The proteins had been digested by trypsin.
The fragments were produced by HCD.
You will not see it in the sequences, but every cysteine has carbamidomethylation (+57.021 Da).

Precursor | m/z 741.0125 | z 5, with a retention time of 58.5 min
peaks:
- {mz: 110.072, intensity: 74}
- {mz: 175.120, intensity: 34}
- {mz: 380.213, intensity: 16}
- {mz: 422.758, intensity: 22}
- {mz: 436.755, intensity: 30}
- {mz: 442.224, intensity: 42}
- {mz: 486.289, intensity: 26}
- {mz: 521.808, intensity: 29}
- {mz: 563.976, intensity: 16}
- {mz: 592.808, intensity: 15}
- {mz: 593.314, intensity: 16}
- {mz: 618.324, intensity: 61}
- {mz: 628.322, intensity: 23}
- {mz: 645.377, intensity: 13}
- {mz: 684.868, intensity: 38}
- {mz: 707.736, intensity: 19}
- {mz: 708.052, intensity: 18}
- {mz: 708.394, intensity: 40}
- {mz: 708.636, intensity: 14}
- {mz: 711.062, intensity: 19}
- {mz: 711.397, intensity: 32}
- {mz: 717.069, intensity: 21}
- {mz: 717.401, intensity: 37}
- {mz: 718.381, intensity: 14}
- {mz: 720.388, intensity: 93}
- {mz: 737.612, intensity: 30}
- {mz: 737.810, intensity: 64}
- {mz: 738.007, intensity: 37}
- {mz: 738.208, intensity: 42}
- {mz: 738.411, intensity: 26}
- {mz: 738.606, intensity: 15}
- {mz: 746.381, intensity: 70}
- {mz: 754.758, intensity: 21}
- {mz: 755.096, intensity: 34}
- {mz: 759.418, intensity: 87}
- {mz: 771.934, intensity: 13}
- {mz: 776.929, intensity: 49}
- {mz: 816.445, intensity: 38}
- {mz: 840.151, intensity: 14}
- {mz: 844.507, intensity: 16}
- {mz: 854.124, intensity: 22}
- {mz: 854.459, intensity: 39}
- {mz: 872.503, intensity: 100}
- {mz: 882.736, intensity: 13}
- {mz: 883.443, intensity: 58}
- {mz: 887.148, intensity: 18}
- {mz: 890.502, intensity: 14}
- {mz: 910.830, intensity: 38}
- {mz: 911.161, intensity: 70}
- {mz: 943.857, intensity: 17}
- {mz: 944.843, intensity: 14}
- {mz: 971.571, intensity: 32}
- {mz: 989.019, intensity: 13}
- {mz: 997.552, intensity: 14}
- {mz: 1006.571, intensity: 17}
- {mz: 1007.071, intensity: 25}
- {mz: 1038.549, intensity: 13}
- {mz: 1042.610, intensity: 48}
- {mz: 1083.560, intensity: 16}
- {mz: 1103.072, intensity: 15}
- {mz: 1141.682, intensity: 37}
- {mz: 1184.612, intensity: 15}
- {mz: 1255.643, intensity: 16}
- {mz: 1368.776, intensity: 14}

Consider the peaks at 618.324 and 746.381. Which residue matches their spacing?
Difference 128.057, in line with glutamine (Q) (residue mass 128.059).

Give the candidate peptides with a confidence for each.
LRVFENIVAVLNKEVEASHLALATSIHQSQLDR - 99%

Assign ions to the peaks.
110.07 Imm-H
175.12 y1+
380.21 b6++
436.76 b7++
442.22 y7++
486.29 b8++
521.81 b9++
563.98 y15+++
592.81 y10++
593.31 y10++ M+1
618.32 y5+
628.32 y11++
645.38 b5+
684.87 y12++
717.07 b19+++
717.40 b19+++ M+1
720.39 y13++
737.61 p-NH3^5
737.81 p-NH3^5 M+1
738.01 p-NH3^5 M+2
738.21 p-NH3^5 M+3
746.38 y6+
754.76 b20+++
755.10 b20+++ M+1
759.42 b6+
776.93 y14++
844.51 a7+
854.12 y23+++
854.46 y23+++ M+1
872.50 b7+
883.44 y7+
887.15 y24+++
910.83 y25+++
911.16 y25+++ M+1
943.86 y26+++
971.57 b8+
989.02 y18++
1006.57 b18++
1007.07 b18++ M+1
1038.55 y19++
1042.61 b9+
1083.56 y9+
1103.07 y20++
1141.68 b10+
1184.61 y10+
1255.64 y11+

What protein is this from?
TNF receptor-associated factor 1 (TRAF1, Q13077), residues 194 to 226.

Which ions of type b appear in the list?
b5, b6, b7, b8, b9, b10, b18, b19 and b20.

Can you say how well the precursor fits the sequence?
Against the calculated m/z of 741.0085, the error is +5.4 ppm.